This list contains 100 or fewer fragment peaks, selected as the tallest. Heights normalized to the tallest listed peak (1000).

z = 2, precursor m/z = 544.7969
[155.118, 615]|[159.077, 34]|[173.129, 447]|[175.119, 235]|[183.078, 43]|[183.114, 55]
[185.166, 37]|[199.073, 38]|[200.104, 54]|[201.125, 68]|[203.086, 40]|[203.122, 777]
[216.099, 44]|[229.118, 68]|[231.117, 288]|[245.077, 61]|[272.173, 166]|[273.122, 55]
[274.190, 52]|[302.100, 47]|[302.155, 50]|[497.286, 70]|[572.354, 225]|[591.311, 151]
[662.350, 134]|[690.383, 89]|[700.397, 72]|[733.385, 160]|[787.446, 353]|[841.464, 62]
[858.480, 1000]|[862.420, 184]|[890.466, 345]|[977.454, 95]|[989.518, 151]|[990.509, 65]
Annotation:
159.077,int AS
175.119,y1
203.086,int MA
203.122,a2
216.099,int SQ
231.117,b2
274.190,y2
302.155,b3
572.354,y5
787.446,y7
841.464,y8-NH3
858.480,y8
989.518,y9
Best match: VMASQNAIVR
Probability correct: 0.99
Modifications: none
Monoisotopic mass: 1087.5808 Da
Precursor mass error: -1.4 ppm
Bonds covered: 6 of 9
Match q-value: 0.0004
From protein: P-type sodium-transporting ATPase4 (THAPSDRAFT_34487, B8C1L0)
Protein positions: 323-332
Precursor neutral mass: 1087.579 Da

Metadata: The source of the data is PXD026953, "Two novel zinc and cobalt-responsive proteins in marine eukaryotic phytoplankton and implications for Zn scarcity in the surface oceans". The study asks how marine diatoms respond at the proteome level to scarce zinc and cobalt, and identifies two Zn/Co responsive proteins (ZCRP-A and ZCRP-B). In this dataset, Thalassiosira pseudonana cultures grown with added zinc (no cobalt) or with a range of added cobalt (no zinc) were analysed by label-free global proteomics. Peptides were generated by digestion with trypsin. Data acquired on Q Exactive.